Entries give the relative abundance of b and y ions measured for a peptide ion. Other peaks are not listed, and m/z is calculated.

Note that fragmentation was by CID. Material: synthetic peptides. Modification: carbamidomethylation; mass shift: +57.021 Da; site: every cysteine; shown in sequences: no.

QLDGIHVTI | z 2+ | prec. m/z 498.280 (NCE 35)
233.150 ; intensité 20 (y2)
242.150 ; intensité 2 (b2)
332.218 ; intensité 12 (y3)
357.177 ; intensité 6 (b3)
382.208 ; intensité 20 (b7++)
414.198 ; intensité 1 (b4)
432.732 ; intensité 100 (b8++)
434.250 ; intensité 3 (y8++)
469.277 ; intensité 19 (y4)
527.282 ; intensité 12 (b5)
582.361 ; intensité 3 (y5)
639.382 ; intensité 6 (y6)
664.341 ; intensité 16 (b6)
754.409 ; intensité 7 (y7)
763.410 ; intensité 35 (b7)
864.457 ; intensité 18 (b8)
867.493 ; intensité 9 (y8)

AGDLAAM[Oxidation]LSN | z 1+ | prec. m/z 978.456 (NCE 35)
333.177 ; intensité 1 (y3)
480.212 ; intensité 13 (y4)
499.251 ; intensité 4 (b6)
551.249 ; intensité 18 (y5)
622.286 ; intensité 9 (y6)
646.286 ; intensité 41 (b7)
735.371 ; intensité 5 (y7)
759.371 ; intensité 100 (b8)
846.403 ; intensité 89 (b9)
850.398 ; intensité 3 (y8)
907.419 ; intensité 2 (y9)

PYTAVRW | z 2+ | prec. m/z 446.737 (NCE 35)
205.097 ; intensité 12 (y1)
261.123 ; intensité 29 (b2)
344.692 ; intensité 12 (b6++)
361.198 ; intensité 5 (y2)
362.171 ; intensité 12 (b3)
398.211 ; intensité 2 (y6++)
433.208 ; intensité 4 (b4)
460.267 ; intensité 9 (y3)
531.304 ; intensité 18 (y4)
532.277 ; intensité 7 (b5)
632.352 ; intensité 100 (y5)
688.378 ; intensité 8 (b6)
795.415 ; intensité 13 (y6)

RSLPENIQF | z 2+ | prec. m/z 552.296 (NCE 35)
166.086 ; intensité 10 (y1)
244.140 ; intensité 1 (b2)
294.145 ; intensité 29 (y2)
349.185 ; intensité 4 (b6++)
357.224 ; intensité 30 (b3)
405.727 ; intensité 90 (b7++)
407.229 ; intensité 6 (y3)
454.277 ; intensité 2 (b4)
469.756 ; intensité 100 (b8++)
521.272 ; intensité 10 (y4)
583.320 ; intensité 9 (b5)
697.363 ; intensité 26 (b6)
747.367 ; intensité 22 (y6)
810.447 ; intensité 61 (b7)
860.451 ; intensité 1 (y7)
938.505 ; intensité 39 (b8)

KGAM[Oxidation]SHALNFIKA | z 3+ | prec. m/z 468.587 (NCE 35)
218.150 ; intensité 17 (y2)
296.676 ; intensité 2 (y5++)
314.647 ; intensité 14 (b6++)
331.234 ; intensité 4 (y3)
350.166 ; intensité 20 (b7++)
353.218 ; intensité 2 (y6++)
388.737 ; intensité 3 (y7++)
404.196 ; intensité 1 (b4)
406.708 ; intensité 14 (b8++)
457.266 ; intensité 18 (y8++)
478.302 ; intensité 4 (y4)
491.228 ; intensité 1 (b5)
500.782 ; intensité 2 (y9++)
537.263 ; intensité 49 (b10++)
574.300 ; intensité 2 (y10++)
592.345 ; intensité 21 (y5)
593.805 ; intensité 51 (b11++)
609.819 ; intensité 6 (y11++)
628.287 ; intensité 8 (b6)
638.329 ; intensité 100 (y12++)
657.853 ; intensité 17 (b12++)
699.324 ; intensité 3 (b7)
705.429 ; intensité 15 (y6)
776.466 ; intensité 11 (y7)
812.408 ; intensité 1 (b8)

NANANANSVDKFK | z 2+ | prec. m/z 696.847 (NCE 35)
294.181 ; intensité 21 (y2)
300.130 ; intensité 10 (b3)
371.167 ; intensité 19 (b4)
422.276 ; intensité 33 (y3)
485.210 ; intensité 6 (b5)
511.767 ; intensité 8 (y9++)
537.303 ; intensité 20 (y4)
547.285 ; intensité 11 (y10++)
556.247 ; intensité 10 (b6)
604.307 ; intensité 100 (y11++)
623.794 ; intensité 3 (b12++)
636.372 ; intensité 20 (y5)
639.826 ; intensité 36 (y12++)
670.290 ; intensité 11 (b7)
723.404 ; intensité 20 (y6)
757.322 ; intensité 3 (b8)
837.446 ; intensité 36 (y7)
856.391 ; intensité 4 (b9)
908.484 ; intensité 34 (y8)
971.418 ; intensité 22 (b10)
1022.527 ; intensité 54 (y9)
1093.564 ; intensité 36 (y10)
1099.513 ; intensité 6 (b11)
1207.607 ; intensité 20 (y11)
1246.581 ; intensité 15 (b12)

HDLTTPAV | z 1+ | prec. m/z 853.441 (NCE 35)
253.093 ; intensité 9 (b2)
286.176 ; intensité 10 (y3)
366.177 ; intensité 17 (b3)
387.224 ; intensité 5 (y4)
467.225 ; intensité 10 (b4)
488.271 ; intensité 2 (y5)
568.273 ; intensité 100 (b5)
601.356 ; intensité 5 (y6)
665.325 ; intensité 2 (b6)
716.383 ; intensité 1 (y7)
736.362 ; intensité 32 (b7)

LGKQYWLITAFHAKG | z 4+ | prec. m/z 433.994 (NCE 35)
171.113 ; intensité 2 (b2)
187.104 ; intensité 4 (y5+++)
204.134 ; intensité 3 (y2)
206.619 ; intensité 1 (y4++)
210.783 ; intensité 2 (y6+++)
275.171 ; intensité 5 (y3)
280.153 ; intensité 2 (y5++)
282.161 ; intensité 6 (y8+++)
295.668 ; intensité 3 (b5++)
299.208 ; intensité 2 (b3)
315.672 ; intensité 4 (y6++)
319.855 ; intensité 7 (y9+++)
366.195 ; intensité 39 (y7++)
381.882 ; intensité 8 (y10+++)
388.708 ; intensité 48 (b6++)
412.230 ; intensité 31 (y4)
422.737 ; intensité 100 (y8++)
427.266 ; intensité 6 (b4)
445.250 ; intensité 17 (b7++)
479.279 ; intensité 54 (y9++)
501.792 ; intensité 3 (b8++)
521.621 ; intensité 10 (y13+++)
540.628 ; intensité 95 (y14+++)
552.316 ; intensité 3 (b9++)
553.312 ; intensité 1 (b14+++)
559.299 ; intensité 10 (y5)
572.319 ; intensité 9 (y10++)
587.835 ; intensité 2 (b10++)
590.330 ; intensité 7 (b5)
630.336 ; intensité 13 (y6)
653.851 ; intensité 2 (y11++)
717.880 ; intensité 3 (y12++)
731.383 ; intensité 28 (y7)
776.409 ; intensité 11 (b6)
844.468 ; intensité 3 (y8)
889.493 ; intensité 4 (b7)

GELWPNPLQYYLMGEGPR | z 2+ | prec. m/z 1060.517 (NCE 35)
329.193 ; intensité 4 (y3)
458.236 ; intensité 11 (y4)
486.235 ; intensité 12 (b4)
515.257 ; intensité 11 (y5)
543.258 ; intensité 4 (y9++)
583.287 ; intensité 4 (b5)
646.298 ; intensité 11 (y6)
697.330 ; intensité 3 (b6)
759.382 ; intensité 16 (y7)
817.903 ; intensité 100 (y14++)
907.467 ; intensité 6 (b8)
910.943 ; intensité 50 (y15++)
922.445 ; intensité 10 (y8)
967.485 ; intensité 2 (y16++)
1035.526 ; intensité 6 (b9)
1085.508 ; intensité 17 (y9)
1198.589 ; intensité 3 (b10)
1213.567 ; intensité 8 (y10)
1326.651 ; intensité 2 (y11)
1361.652 ; intensité 3 (b11)
1423.704 ; intensité 28 (y12)
1474.737 ; intensité 5 (b12)
1537.747 ; intensité 6 (y13)
1605.777 ; intensité 9 (b13)
1634.800 ; intensité 71 (y14)
1791.841 ; intensité 4 (b15)

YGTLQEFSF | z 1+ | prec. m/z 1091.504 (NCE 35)
322.140 ; intensité 1 (b3)
400.187 ; intensité 5 (y3)
435.224 ; intensité 4 (b4)
529.229 ; intensité 7 (y4)
563.282 ; intensité 34 (b5)
657.288 ; intensité 50 (y5)
692.325 ; intensité 43 (b6)
770.372 ; intensité 11 (y6)
839.393 ; intensité 100 (b7)
871.420 ; intensité 5 (y7)
926.425 ; intensité 78 (b8)
928.441 ; intensité 3 (y8)